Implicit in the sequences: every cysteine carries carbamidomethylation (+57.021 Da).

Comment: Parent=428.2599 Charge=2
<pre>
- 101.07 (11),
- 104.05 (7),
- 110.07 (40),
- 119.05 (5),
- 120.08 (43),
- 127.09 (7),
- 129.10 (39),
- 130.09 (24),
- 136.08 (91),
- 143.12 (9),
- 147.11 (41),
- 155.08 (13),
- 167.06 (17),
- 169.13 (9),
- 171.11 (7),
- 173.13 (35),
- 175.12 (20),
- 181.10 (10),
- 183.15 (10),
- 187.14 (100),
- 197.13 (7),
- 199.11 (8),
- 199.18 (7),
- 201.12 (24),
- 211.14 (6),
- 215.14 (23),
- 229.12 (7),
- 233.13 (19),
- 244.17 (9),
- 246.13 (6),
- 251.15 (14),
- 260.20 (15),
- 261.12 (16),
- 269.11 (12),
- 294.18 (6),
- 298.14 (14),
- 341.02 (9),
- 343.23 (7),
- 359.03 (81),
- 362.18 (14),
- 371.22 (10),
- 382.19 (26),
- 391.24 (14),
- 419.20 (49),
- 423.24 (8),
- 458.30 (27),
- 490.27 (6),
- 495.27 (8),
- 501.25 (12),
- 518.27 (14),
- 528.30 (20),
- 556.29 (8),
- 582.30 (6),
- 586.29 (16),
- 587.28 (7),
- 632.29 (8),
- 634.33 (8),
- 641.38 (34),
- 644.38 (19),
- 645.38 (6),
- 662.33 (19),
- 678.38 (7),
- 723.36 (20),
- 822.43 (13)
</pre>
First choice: TLLHMLK - high, 99%
Modifications: none
Theoretical neutral mass: 854.5048 Da
Precursor mass error: +0.5 ppm
Bonds covered: 5 of 6
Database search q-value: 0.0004
Cleavage: one end was not made by the enzyme
Residues the ladder does not order: T1-L2
Assigned peaks:
imm. M	104.05
imm. H	110.07
y(1)-H2O	129.10
y(1)-NH3	130.09
y(1)	147.11
a(2)	187.14
b(2)-H2O	197.13
b(2)	215.14
y(2)	260.20
int(LHM)	382.19
y(3)	391.24
int(LLHM)	495.27
y(4)	528.30
y(5)	641.38

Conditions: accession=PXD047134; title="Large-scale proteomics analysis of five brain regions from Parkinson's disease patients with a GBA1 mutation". The sample originates from Homo sapiens. Conditions of this sample: material: brain tissue; clinical group: idiopathic Parkinson's disease. Peptides were produced with trypsin as the protease. The spectra come from Q Exactive HF, and fragmentation was by HCD.